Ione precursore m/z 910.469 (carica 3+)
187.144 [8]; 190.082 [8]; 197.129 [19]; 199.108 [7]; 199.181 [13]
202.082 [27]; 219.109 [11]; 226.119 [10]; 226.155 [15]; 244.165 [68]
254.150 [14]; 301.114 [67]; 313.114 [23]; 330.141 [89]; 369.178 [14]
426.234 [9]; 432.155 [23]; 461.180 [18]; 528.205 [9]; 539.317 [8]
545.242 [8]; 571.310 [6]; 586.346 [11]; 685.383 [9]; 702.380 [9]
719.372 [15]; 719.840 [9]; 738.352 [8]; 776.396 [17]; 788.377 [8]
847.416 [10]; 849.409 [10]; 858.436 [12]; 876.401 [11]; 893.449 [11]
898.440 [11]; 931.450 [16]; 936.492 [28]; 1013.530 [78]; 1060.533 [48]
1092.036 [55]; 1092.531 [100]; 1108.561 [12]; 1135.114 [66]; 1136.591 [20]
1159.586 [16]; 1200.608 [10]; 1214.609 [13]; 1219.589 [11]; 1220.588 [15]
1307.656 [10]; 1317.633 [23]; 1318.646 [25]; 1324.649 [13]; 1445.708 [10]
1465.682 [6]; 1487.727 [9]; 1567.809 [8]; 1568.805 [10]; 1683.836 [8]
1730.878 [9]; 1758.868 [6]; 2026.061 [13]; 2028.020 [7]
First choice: SNQMPGLSALYSSEHSLLLDKVDPK
How sure: 0.90
Chemical formula: C119H193N31O40S
Monoisotopic mass: 2728.3742 Da
Intensity explained: 30%
Bond coverage: 8 of 24
Measured neutral mass: 2728.385 Da
Stretches of unproven order: S1-N2, P5-L10, S12-E14, H15-D20, K21-D23, P24-K25
Ion assignments: 202.08: b2; 226.16: y2-H2O; 244.17: y2; 313.11: b3-NH3; 330.14: b3; 426.23: internal-PGLSA; 461.18: b4; 539.32: internal-PGLSAL; 586.35: y5; 1135.11: y21^2+; 1200.61: y22^2+; 1465.68: b14; 1567.81: y14; 1568.81: y14 M+1; 1730.88: y15

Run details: The sample originates from Mus musculus. The sample: material: nuclear extract; extract: GFP-trap immunoprecipitate. Peptides were generated by digestion with trypsin. Setup: Q Exactive HF-X, HCD.